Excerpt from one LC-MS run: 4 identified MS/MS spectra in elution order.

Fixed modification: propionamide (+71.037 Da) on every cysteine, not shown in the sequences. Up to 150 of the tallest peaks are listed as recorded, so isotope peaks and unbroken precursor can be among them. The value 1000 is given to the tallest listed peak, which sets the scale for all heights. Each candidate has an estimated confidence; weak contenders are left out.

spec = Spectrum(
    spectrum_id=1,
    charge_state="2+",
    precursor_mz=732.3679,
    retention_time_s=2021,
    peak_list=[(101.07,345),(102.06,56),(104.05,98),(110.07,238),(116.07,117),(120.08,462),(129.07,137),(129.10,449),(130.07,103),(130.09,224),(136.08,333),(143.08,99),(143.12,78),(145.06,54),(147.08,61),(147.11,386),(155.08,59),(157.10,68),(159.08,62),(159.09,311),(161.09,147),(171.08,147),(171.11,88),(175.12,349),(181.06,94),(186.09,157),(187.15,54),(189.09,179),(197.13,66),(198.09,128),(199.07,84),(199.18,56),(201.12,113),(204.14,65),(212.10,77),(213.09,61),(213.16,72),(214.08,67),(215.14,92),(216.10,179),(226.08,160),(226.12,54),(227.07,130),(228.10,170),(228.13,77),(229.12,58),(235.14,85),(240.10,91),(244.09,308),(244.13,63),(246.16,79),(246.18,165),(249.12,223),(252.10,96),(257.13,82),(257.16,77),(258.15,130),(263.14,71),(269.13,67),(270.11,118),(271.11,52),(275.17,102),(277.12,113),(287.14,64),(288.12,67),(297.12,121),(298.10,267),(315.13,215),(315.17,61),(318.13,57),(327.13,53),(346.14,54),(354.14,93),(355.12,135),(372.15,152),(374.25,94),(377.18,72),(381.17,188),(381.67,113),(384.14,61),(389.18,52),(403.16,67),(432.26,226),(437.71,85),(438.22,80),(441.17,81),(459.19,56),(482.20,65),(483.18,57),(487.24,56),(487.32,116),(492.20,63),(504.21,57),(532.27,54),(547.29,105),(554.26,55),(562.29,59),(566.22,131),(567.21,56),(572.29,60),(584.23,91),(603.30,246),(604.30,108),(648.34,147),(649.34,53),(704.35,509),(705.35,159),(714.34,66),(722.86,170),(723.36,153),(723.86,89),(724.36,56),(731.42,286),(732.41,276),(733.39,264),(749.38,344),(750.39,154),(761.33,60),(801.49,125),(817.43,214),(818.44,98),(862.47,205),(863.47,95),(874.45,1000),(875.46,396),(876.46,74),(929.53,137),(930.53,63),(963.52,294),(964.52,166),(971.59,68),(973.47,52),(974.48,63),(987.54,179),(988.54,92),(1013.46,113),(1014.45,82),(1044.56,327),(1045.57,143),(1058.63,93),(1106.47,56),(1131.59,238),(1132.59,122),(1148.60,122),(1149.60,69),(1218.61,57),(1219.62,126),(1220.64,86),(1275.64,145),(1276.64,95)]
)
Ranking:
#1 STGSSGLGLTGNWAR | 99%
Calculated monoisotopic mass: 1462.7165 Da
Precursor mass error: +3.3 ppm
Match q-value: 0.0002
Explained peaks: 175.12 = y1; 246.16 = y2; 603.30 = y5; 704.35 = y6; 817.43 = y7; 874.45 = y8; 987.54 = y9; 1044.56 = y10; 1131.59 = y11; 1275.64 = y13; 189.09 = b2; 171.08 = b2-18; 228.10 = b3-18; 315.13 = b4-18; 459.19 = b6-18; 161.09 = a2; 228.13 = int. GLG; 258.15 = int. SGL; 315.17 = int. SGLG; 159.09 = imm. W; 604.30 = y5 iso1; 705.35 = y6 iso1; 818.44 = y7 iso1; 875.46 = y8 iso1; 876.46 = y8 iso2; 988.54 = y9 iso1; 1045.57 = y10 iso1; 1132.59 = y11 iso1; 1276.64 = y13 iso1
Likely co-fragmented peptide: QDAGQTLTTDWVK, 2+, precursor 731.86. Ions: 147.11 = y1; 244.09 = b2; 246.18 = y2; 372.15 = b4; 432.26 = y3; 547.29 = y4; 648.34 = y5; 714.34 = b7; 749.38 = y6; 862.47 = y7; 963.52 = y8; 1148.60 = y10

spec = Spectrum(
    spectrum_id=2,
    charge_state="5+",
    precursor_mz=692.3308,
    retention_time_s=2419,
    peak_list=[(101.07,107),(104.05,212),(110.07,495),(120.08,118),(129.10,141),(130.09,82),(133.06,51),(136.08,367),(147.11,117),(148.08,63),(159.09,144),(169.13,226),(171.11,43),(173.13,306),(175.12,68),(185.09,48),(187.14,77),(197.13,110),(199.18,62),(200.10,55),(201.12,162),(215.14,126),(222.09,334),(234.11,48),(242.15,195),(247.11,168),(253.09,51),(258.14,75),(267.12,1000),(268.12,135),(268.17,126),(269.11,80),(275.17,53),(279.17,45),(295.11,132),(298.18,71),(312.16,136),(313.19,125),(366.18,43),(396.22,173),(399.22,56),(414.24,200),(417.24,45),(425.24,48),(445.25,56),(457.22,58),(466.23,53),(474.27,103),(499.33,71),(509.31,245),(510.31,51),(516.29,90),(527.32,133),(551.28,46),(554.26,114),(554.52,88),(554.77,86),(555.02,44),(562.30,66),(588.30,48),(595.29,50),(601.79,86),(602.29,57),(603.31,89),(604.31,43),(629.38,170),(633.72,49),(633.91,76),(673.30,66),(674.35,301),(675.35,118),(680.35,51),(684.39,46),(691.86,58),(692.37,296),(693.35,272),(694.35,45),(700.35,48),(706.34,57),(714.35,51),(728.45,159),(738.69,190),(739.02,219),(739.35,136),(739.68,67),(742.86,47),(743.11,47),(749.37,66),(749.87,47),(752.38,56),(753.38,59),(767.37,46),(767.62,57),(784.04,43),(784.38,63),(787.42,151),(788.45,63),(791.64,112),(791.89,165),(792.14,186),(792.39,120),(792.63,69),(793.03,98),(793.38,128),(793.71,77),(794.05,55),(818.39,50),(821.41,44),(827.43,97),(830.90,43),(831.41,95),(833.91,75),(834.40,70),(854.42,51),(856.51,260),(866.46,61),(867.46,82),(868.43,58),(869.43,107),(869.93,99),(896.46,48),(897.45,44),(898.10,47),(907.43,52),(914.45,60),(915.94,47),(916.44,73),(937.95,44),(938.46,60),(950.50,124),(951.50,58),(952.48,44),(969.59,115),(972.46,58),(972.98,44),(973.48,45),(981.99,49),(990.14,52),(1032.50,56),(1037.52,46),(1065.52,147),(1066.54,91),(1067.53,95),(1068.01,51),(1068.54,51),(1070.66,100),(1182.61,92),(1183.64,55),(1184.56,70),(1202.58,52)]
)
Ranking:
#1 MYPVDLHMHTVASTHAYSTLHDYIAEAQQK | 90%
Calculated monoisotopic mass: 3456.6231 Da
Precursor mass error: -1.6 ppm
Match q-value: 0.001
Explained peaks: 147.11 = y1; 275.17 = y2; 474.27 = y4; 603.31 = y5; 674.35 = y6; 950.50 = y8; 1065.52 = y9; 1202.58 = y10; 601.79 = y10^2; 752.38 = y13^2; 833.91 = y14^2; 869.43 = y15^2; 937.95 = y16^2; 295.11 = b2; 129.10 = y1-18; 130.09 = y1-17; 258.14 = y2-17; 700.35 = y12-17^2; 267.12 = a2; 312.16 = int. PVD; 366.18 = int. DLH; 425.24 = int. PVDL; 101.07 = imm. Q; 104.05 = imm. M; 110.07 = imm. H; 136.08 = imm. Y; 268.12 = a2 iso1; 602.29 = y10^2 iso1; 604.31 = y5 iso1; 675.35 = y6 iso1; 834.40 = y14^2 iso1; 869.93 = y15^2 iso1; 938.46 = y16^2 iso1; 951.50 = y8 iso1

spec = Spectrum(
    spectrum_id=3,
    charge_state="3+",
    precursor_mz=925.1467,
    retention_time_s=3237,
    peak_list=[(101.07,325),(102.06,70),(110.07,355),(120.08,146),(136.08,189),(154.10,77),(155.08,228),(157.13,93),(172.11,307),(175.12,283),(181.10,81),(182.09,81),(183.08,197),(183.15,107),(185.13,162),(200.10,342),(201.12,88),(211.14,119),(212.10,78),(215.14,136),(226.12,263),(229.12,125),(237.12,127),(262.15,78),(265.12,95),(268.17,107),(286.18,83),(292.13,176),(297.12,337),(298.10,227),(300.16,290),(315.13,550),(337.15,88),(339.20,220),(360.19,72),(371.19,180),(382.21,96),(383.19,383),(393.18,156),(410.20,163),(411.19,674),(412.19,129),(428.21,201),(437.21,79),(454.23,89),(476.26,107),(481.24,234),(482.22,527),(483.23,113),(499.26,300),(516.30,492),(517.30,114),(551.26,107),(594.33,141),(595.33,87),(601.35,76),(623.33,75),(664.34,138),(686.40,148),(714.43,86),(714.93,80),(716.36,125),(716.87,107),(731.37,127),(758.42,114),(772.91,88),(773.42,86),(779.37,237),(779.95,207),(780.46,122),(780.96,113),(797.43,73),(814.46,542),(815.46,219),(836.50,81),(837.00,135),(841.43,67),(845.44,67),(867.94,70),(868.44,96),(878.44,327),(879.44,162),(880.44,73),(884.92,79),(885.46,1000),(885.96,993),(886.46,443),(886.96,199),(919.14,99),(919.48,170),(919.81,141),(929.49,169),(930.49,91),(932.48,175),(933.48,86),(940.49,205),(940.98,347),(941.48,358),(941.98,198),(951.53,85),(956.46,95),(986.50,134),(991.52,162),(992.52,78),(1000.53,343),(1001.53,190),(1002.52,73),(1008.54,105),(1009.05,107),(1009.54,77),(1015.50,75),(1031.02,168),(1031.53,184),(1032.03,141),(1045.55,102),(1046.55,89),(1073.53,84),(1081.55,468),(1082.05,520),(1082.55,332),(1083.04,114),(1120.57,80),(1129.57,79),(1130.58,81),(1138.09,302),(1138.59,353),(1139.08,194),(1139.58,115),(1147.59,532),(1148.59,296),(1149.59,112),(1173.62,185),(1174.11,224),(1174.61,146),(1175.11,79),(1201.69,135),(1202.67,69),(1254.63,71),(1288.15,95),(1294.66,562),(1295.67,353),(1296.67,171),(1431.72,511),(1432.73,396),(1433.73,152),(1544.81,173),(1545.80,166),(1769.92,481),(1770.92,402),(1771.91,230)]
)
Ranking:
#1 QADLAITYQPQLHFFADQGLPLMR | 99%
Calculated monoisotopic mass: 2772.4058 Da
Precursor mass error: +4.5 ppm
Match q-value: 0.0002
Explained peaks: 175.12 = y1; 516.30 = y4; 686.40 = y6; 814.46 = y7; 929.49 = y8; 1000.53 = y9; 1147.59 = y10; 1294.66 = y11; 1431.72 = y12; 716.36 = y12^2; 1544.81 = y13; 772.91 = y13^2; 1769.92 = y15; 885.46 = y15^2; 1031.02 = y17^2; 1081.55 = y18^2; 1138.09 = y19^2; 1173.62 = y20^2; 200.10 = b2; 315.13 = b3; 428.21 = b4; 499.26 = b5; 1129.57 = b20^2; 797.43 = y7-17; 1130.58 = y10-17; 940.49 = y16-18^2; 940.98 = y16-17^2; 182.09 = b2-18; 183.08 = b2-17; 297.12 = b3-18; 298.10 = b3-17; 410.20 = b4-18; 411.19 = b4-17; 481.24 = b5-18; 482.22 = b5-17; 594.33 = b6-18; 986.50 = b9-18; 1120.57 = b20-18^2; 101.07 = a1; 172.11 = a2; 919.14 = precursor-18^3; 157.13 = int. LA-28; 183.15 = int. LP-28; 185.13 = int. LA; 201.12 = int. DL-28; 211.14 = int. LP; 215.14 = int. IT; 226.12 = int. QP; 229.12 = int. DL; 237.12 = int. TY-28; 265.12 = int. TY; 268.17 = int. GLP; 286.18 = int. AIT; 292.13 = int. YQ; 300.16 = int. ADL; 339.20 = int. PQL; 371.19 = int. ADLA; 393.18 = int. TYQ; 476.26 = int. PQLH; 623.33 = int. PQLHF; 110.07 = imm. H; 120.08 = imm. F; 136.08 = imm. Y; 412.19 = b4-17 iso1; 483.23 = b5-17 iso1; 517.30 = y4 iso1; 595.33 = b6-18 iso1; 716.87 = y12^2 iso1; 773.42 = y13^2 iso1; 815.46 = y7 iso1; 885.96 = y15^2 iso1; 886.46 = y15^2 iso2; 886.96 = y15^2 iso3; 919.48 = precursor-18^3 iso1; 919.81 = precursor-18^3 iso2; 930.49 = y8 iso1; 941.48 = y16-17^2 iso1; 941.98 = y16-17^2 iso2; 1001.53 = y9 iso1; 1002.52 = y9 iso2; 1031.53 = y17^2 iso1; 1032.03 = y17^2 iso2; 1082.05 = y18^2 iso1; 1082.55 = y18^2 iso2; 1083.04 = y18^2 iso3; 1138.59 = y19^2 iso1; 1139.08 = y19^2 iso2; 1139.58 = y19^2 iso3; 1148.59 = y10 iso1; 1149.59 = y10 iso2; 1295.67 = y11 iso1; 1296.67 = y11 iso2; 1432.73 = y12 iso1; 1433.73 = y12 iso2; 1545.80 = y13 iso1; 1770.92 = y15 iso1

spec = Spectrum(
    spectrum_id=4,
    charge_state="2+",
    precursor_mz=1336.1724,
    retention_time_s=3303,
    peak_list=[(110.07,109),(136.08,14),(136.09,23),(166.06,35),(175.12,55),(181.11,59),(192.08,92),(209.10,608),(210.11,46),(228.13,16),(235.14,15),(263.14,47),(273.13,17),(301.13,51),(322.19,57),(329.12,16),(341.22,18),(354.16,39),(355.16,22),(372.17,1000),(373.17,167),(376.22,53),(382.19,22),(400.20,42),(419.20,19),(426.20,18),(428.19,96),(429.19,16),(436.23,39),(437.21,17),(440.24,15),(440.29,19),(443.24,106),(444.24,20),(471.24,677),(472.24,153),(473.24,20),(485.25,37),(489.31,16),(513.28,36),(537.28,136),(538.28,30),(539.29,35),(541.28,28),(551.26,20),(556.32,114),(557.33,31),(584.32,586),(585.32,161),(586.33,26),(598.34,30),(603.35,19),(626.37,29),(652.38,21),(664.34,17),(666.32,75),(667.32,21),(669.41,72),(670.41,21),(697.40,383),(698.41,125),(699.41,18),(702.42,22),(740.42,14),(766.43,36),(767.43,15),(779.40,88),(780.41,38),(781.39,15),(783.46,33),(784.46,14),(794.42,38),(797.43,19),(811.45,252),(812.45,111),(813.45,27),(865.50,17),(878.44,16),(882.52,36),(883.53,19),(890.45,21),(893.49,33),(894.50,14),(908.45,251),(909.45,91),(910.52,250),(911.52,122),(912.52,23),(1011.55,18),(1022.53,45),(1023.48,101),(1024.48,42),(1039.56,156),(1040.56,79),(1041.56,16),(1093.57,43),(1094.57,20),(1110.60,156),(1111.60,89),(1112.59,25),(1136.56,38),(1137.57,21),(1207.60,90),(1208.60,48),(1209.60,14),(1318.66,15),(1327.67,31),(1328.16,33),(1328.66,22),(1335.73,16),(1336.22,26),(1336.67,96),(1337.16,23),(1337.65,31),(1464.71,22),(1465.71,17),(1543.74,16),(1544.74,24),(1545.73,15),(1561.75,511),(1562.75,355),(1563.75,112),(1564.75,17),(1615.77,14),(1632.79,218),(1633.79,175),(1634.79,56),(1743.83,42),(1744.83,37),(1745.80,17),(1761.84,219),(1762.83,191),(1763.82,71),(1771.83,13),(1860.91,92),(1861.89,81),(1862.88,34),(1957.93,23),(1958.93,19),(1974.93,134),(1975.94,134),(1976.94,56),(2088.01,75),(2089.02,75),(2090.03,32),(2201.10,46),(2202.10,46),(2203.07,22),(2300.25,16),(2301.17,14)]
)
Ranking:
#1 AHYVLLNVEAPQEAIDELETNFR | 99%
Calculated monoisotopic mass: 2670.3289 Da
Precursor mass error: +0.5 ppm
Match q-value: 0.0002
Explained peaks: 175.12 = y1; 322.19 = y2; 436.23 = y3; 537.28 = y4; 666.32 = y5; 779.40 = y6; 908.45 = y7; 1023.48 = y8; 1136.56 = y9; 1207.60 = y10; 1561.75 = y13; 1632.79 = y14; 1761.84 = y15; 1860.91 = y16; 1974.93 = y17; 2088.01 = y18; 2201.10 = y19; 209.10 = b2; 372.17 = b3; 471.24 = b4; 584.32 = b5; 697.40 = b6; 811.45 = b7; 910.52 = b8; 1039.56 = b9; 1110.60 = b10; 419.20 = y3-17; 890.45 = y7-18; 1543.74 = y13-18; 1544.74 = y13-17; 1615.77 = y14-17; 1743.83 = y15-18; 1957.93 = y17-17; 354.16 = b3-18; 794.42 = b7-17; 893.49 = b8-17; 1022.53 = b9-17; 1093.57 = b10-17; 181.11 = a2; 443.24 = a4; 556.32 = a5; 669.41 = a6; 882.52 = a8; 1327.67 = precursor-17^2; 228.13 = int. LN; 235.14 = int. YV-28; 263.14 = int. YV; 273.13 = int. HY-28; 301.13 = int. HY; 341.22 = int. LLN; 355.16 = int. PQE; 376.22 = int. YVL; 400.20 = int. HYV; 426.20 = int. EAPQ; 440.29 = int. VLLN; 513.28 = int. HYVL; 110.07 = imm. H; 136.08 = imm. Y; 210.11 = b2 iso1; 373.17 = b3 iso1; 444.24 = a4 iso1; 472.24 = b4 iso1; 473.24 = b4 iso2; 538.28 = y4 iso1; 557.33 = a5 iso1; 585.32 = b5 iso1; 586.33 = b5 iso2; 667.32 = y5 iso1; 670.41 = a6 iso1; 698.41 = b6 iso1; 699.41 = b6 iso2; 780.41 = y6 iso1; 812.45 = b7 iso1; 813.45 = b7 iso2; 883.53 = a8 iso1; 894.50 = b8-17 iso1; 909.45 = y7 iso1; 911.52 = b8 iso1; 912.52 = b8 iso2; 1024.48 = y8 iso1; 1040.56 = b9 iso1; 1041.56 = b9 iso2; 1094.57 = b10-17 iso1; 1111.60 = b10 iso1; 1112.59 = b10 iso2; 1137.57 = y9 iso1; 1208.60 = y10 iso1; 1209.60 = y10 iso2; 1328.16 = precursor-17^2 iso1; 1328.66 = precursor-17^2 iso2; 1545.73 = y13-17 iso1; 1562.75 = y13 iso1; 1563.75 = y13 iso2; 1564.75 = y13 iso3; 1633.79 = y14 iso1; 1634.79 = y14 iso2; 1744.83 = y15-18 iso1; 1762.83 = y15 iso1; 1763.82 = y15 iso2; 1958.93 = y17-17 iso1; 1975.94 = y17 iso1; 1976.94 = y17 iso2; 2089.02 = y18 iso1; 2090.03 = y18 iso2; 2202.10 = y19 iso1

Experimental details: Proteins were digested with trypsin. The spectra were recorded on Q Exactive.